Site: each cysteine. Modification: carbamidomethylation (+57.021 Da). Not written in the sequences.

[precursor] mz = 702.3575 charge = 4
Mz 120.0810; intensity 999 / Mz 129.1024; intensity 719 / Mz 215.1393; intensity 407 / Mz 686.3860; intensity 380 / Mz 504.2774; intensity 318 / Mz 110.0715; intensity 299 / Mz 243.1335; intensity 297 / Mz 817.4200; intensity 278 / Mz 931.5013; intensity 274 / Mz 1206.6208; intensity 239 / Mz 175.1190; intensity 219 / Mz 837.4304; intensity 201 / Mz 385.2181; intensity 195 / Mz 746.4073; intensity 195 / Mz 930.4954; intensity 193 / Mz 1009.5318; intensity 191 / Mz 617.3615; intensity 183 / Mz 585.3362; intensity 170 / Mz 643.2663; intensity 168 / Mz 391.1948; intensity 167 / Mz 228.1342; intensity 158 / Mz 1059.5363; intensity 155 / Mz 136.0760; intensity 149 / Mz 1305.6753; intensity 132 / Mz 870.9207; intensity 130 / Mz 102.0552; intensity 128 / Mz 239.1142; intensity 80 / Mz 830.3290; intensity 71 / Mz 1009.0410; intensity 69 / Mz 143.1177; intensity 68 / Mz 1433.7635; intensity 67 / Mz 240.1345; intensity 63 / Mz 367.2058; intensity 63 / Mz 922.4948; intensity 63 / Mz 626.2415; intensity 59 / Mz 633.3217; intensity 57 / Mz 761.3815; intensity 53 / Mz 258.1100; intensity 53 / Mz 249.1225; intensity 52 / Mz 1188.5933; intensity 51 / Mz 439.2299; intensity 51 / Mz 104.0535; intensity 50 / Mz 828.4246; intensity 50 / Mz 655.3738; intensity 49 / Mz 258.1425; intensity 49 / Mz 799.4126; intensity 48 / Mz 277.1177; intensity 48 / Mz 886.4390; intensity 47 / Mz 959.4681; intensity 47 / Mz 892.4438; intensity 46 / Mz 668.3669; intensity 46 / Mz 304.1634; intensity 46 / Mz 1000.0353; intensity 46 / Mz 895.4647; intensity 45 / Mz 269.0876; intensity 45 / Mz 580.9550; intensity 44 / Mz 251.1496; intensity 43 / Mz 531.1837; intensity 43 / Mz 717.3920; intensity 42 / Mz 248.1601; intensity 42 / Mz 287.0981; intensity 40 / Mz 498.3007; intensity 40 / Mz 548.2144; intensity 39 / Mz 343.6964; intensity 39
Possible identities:
* IEDGNNFGVAVQEKVFELMTSLHTK | 0.99
Mods: none
Backbone bonds with an ion: 15 of 24
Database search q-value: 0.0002
Protein's organism: Homo sapiens
Order taken from the database: I1-E2, D3-N6, G8-A10, V11-E13, T24-K25
What each peak is: 102.0552 is E immonium; 104.0535 is M immonium; 110.0715 is H immonium; 120.0810 is F immonium; 129.1024 is y1-H2O; 215.1393 is a2; 228.1342 is internal VQ; 239.1142 is internal HT; 240.1345 is internal EK-H2O; 243.1335 is b2; 248.1601 is y2; 249.1225 is internal FE-CO; 251.1496 is internal LH; 258.1100 is internal QE; 258.1425 is internal EK; 277.1177 is internal FE; 287.0981 is internal DGN; 304.1634 is internal FGV; 343.6964 is y6²⁺; 367.2058 is y3-H2O; 385.2181 is y3; 439.2299 is internal TSLH; 498.3007 is y4; 504.2774 is internal EKVF; 585.3362 is y5; 626.2415 is b6-NH3; 643.2663 is b6; 668.3669 is y6-H2O; 686.3860 is y6; 717.3920 is y12²⁺; 799.4126 is y7-H2O; 817.4200 is y7; 830.3290 is b8-NH3; 837.4304 is y14-NH3²⁺; 895.4647 is y15²⁺; 922.4948 is y16-NH3²⁺; 930.4954 is y8; 1000.0353 is y18-H2O²⁺; 1009.0410 is y18²⁺; 1059.5363 is y9; 1188.5933 is y10-H2O; 1206.6208 is y10; 1305.6753 is y11; 1433.7635 is y12

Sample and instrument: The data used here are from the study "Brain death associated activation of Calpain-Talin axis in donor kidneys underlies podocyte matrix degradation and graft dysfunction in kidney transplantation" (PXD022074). Species of origin: Homo sapiens. The study asks whether proteolytic degradation of podocyte cytoskeletal proteins in kidneys donated after brain death relates to post-transplant graft dysfunction. Pooled donor kidney biopsies from suboptimal and good outcome groups were separated by SDS-PAGE, and gel lanes were cut into slices for protein topography and migration analysis (PROTOMAP). Each pool was run in two aliquot lanes. Biopsies homogenised in RIPA with inhibitors; pools of five per outcome separated by SDS-PAGE, lanes cut into horizontal slices, in-gel reduction, alkylation and trypsin digestion; nano-UHPLC-MS/MS on Q Exactive HF, label-free. The sample: run type: fraction series; material: kidney cortex biopsy, pooled; fraction: gel slice 17. Digestion of the proteins employed trypsin. The instrument was Q Exactive HF.